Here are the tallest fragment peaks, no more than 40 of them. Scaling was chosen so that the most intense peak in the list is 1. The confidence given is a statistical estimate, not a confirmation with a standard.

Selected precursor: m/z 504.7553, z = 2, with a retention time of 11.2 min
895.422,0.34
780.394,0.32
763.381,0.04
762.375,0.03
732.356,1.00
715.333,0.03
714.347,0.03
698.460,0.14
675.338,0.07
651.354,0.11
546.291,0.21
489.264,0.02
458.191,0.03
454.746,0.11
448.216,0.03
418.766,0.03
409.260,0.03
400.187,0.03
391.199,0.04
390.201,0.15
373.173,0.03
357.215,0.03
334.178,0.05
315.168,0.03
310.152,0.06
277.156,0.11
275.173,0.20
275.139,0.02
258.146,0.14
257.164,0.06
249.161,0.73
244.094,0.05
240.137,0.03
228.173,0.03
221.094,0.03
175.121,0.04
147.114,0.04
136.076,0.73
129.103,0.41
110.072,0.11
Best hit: LYGEGVDQK
ID confidence: 0.99
Modified residues: none
Calculated mass: 1007.4924 Da
Cleavages seen: 8 of 8
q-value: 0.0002
Protein match: CTP synthase (pyrG, A0A4P6HL46)
Stretches of unproven order: none
Peak assignments: y1-H2O at 129.103, Imm-Y at 136.076, y1 at 147.114, internal YG at 221.094, internal DQ at 244.094, a2 at 249.161, y2-H2O at 257.164, y2-NH3 at 258.146, y2 at 275.173, b2 at 277.156, b3 at 334.178, y3-NH3 at 373.173, y3 at 390.201, internal GVDQ at 400.187, y8++ at 448.216, y4 at 489.264, y5 at 546.291, y6 at 675.338, y7-H2O at 714.347, y7-NH3 at 715.333, y7 at 732.356, y8 at 895.422
Likely interfering peptide: VKEFISER/2 at m/z 504.28, with y1 at 175.121, b2 at 228.173, b3 at 357.215, y3 at 391.199, y5 at 651.354, y6 at 780.394

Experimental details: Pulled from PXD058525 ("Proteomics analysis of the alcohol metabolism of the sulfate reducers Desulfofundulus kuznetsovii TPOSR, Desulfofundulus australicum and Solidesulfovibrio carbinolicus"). Sample conditions: material: cells; genotype: wild type; treatment: electron donor: ethanol; dose: 20 mM; medium: sulfate basal medium with cobalt and vitamin B12; time: mid-exponential phase. The protease used was trypsin. Fragmentation was carried out by HCD, with Orbitrap Exploris 480 as the instrument.